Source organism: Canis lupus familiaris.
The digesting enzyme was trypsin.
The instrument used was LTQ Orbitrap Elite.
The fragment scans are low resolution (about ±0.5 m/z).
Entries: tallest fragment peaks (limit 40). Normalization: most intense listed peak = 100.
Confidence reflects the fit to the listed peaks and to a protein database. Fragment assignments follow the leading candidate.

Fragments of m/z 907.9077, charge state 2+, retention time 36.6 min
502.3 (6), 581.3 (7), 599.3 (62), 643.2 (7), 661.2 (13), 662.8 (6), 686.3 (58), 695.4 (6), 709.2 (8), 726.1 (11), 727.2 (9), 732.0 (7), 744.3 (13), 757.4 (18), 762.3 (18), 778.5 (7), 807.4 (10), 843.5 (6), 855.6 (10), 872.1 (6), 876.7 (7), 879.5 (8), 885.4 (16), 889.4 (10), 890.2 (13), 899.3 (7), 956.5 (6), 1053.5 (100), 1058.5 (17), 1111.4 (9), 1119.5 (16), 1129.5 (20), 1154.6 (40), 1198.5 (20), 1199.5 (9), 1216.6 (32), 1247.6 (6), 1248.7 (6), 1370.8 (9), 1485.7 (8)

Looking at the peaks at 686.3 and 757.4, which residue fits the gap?
Spacing 71.1 -> alanine (A), residue mass 71.0.

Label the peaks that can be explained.
y4 502.3, y5 599.3, y6 686.3, y7 757.4, y8 885.4, y9 956.5, y10 1053.5, y11 1154.6, y13 1370.8, y14 1485.7, y15²⁺ 807.4, b6 661.2, b7 762.3, b10 1058.5, b11 1129.5, b12 1216.6, y5-H2O 581.3, y16-H2O²⁺ 855.6, b6-H2O 643.2, b7-H2O 744.3, b11-H2O 1111.4, b12-H2O 1198.5

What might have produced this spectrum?
SNQDSETPAQASPPEEK (99%)

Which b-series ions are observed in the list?
b6, b7, b10, b11 and b12.

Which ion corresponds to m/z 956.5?
For m/z 956.5, the assignment is y9: the last 9 residues (AQASPPEEK), charge 1+.

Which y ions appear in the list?
y4, y5, y6, y7, y8, y9, y10, y11, y13, y14 and y15.